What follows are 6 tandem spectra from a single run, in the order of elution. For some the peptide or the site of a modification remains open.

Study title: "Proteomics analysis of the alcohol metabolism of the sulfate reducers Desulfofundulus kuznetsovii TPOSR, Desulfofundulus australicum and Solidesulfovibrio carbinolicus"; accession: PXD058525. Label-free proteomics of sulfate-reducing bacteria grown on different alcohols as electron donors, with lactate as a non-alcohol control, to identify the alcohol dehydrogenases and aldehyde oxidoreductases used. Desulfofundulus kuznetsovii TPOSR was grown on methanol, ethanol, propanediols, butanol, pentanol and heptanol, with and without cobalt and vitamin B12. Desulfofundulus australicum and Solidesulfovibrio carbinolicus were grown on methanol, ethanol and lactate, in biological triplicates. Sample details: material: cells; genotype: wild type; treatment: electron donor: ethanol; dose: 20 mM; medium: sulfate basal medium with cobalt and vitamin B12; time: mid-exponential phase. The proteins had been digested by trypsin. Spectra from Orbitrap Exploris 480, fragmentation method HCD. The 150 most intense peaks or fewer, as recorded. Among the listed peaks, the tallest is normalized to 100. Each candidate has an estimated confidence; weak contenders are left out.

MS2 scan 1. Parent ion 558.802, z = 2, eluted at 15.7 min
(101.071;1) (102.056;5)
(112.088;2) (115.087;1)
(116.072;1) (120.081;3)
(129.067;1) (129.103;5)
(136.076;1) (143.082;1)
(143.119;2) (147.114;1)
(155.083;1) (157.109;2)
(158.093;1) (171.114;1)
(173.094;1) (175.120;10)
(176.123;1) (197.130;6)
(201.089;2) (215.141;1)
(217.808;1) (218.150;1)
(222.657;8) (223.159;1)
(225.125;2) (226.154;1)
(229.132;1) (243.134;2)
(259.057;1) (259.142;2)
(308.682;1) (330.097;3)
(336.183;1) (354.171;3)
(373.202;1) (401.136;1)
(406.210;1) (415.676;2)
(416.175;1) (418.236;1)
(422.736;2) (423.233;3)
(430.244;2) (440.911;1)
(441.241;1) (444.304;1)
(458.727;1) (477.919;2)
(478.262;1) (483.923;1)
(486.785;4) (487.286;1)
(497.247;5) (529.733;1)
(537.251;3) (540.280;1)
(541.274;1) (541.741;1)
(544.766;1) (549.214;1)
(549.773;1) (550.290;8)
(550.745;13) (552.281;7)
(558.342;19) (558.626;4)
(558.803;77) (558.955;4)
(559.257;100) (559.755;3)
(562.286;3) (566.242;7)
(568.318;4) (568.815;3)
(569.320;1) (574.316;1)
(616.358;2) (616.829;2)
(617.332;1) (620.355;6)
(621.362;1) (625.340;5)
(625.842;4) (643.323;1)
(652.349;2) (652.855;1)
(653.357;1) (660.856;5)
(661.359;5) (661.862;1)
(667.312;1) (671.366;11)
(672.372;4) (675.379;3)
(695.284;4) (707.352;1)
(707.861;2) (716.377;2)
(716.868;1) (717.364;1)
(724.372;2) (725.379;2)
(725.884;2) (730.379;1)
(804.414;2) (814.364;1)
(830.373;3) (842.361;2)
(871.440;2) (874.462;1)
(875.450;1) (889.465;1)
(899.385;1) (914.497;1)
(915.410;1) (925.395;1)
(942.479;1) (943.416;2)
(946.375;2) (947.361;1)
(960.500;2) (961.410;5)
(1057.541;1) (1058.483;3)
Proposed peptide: RAGPDGLGFAR
Conf.: 85%
Other possibilities: other [15%]
Fragment assignments:
112.088 imm R-NH3
120.081 imm F
157.109 y1-H2O
158.093 y1-NH3
175.120 y1
176.123 y1 isotope
229.132 y2-NH3
354.171 b8-NH3²⁺
497.247 b5
537.251 b6-NH3
550.290 prec-NH3²⁺
558.803 prec²⁺
620.355 y6
621.362 y6 isotope
707.352 b8-NH3
717.364 y7-H2O
724.372 b8
871.440 b9
889.465 y9
942.479 b10
960.500 y10

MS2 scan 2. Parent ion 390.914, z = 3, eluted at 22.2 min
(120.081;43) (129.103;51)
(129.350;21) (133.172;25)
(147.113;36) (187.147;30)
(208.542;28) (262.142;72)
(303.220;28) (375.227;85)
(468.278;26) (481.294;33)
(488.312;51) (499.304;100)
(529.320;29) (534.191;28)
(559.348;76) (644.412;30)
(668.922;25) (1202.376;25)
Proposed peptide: RLGATLAIIDK
Conf.: 99%
Other possibilities: nothing close
Fragment assignments:
129.103 y1-H2O
147.113 y1
262.142 y2
375.227 y3
481.294 b5-H2O
488.312 y4
499.304 b5
559.348 y5

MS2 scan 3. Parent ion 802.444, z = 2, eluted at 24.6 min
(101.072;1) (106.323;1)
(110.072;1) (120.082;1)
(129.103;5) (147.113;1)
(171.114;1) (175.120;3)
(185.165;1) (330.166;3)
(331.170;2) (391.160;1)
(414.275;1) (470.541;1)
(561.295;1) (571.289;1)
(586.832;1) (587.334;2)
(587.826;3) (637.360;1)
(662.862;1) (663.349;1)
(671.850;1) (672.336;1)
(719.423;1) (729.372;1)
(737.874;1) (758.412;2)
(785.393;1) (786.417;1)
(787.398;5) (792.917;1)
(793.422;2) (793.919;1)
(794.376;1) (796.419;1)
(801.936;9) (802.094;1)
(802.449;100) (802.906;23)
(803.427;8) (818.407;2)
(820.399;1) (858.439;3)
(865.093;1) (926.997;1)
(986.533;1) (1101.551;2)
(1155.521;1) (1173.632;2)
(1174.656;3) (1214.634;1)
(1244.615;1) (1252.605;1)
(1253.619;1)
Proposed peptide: no confident match

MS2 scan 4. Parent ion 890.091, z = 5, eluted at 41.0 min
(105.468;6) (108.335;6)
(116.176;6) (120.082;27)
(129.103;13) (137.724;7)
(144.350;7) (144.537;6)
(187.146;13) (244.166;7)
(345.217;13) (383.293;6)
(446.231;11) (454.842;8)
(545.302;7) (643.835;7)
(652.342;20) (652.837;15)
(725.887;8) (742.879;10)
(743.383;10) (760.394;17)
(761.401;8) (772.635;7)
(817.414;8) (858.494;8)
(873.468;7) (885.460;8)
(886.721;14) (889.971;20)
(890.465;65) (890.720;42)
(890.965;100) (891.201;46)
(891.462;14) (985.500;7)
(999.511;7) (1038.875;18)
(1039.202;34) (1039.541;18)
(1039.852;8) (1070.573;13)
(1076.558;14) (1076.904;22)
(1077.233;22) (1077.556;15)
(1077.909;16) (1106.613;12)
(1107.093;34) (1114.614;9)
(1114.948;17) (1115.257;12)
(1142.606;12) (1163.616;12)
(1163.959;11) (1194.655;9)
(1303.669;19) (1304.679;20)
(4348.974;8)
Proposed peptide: unknown

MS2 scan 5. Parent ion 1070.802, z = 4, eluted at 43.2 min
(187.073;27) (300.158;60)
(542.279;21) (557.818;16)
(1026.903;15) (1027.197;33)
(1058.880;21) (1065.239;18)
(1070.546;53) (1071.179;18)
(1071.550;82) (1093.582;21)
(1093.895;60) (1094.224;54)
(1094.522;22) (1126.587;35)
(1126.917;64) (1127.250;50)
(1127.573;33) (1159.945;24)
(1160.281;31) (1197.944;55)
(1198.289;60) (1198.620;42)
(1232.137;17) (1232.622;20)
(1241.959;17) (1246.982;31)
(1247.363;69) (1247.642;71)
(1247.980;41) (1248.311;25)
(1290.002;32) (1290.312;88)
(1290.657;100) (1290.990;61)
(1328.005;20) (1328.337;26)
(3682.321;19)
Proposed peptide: GELIEFDVVSNPEFLKEGDAINDFFKPDRVVVGTDNVR
Conf.: 60%
Other possibilities: other [40%]
Fragment assignments:
187.073 b2
300.158 b3
542.279 b5
557.818 y10²⁺
1093.582 y29³⁺
1126.587 y30³⁺
1126.917 y30³⁺ isotope
1127.250 y30³⁺ 2nd isotope
1197.944 y32³⁺
1198.289 y32³⁺ isotope
1198.620 y32³⁺ 2nd isotope
1232.137 y22²⁺
1246.982 y33³⁺
1290.002 y34³⁺

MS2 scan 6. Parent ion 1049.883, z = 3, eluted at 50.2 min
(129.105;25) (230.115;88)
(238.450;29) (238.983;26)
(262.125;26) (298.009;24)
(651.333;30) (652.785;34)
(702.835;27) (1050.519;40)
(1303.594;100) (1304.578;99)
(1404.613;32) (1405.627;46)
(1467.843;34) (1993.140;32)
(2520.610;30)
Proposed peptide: TQIFLSAVALKEELTVTPQEMDAFFYR
Conf.: 60%
Other possibilities: other [40%]
Fragment assignments:
230.115 b2
1303.594 y10
1404.613 y11
1405.627 y11 isotope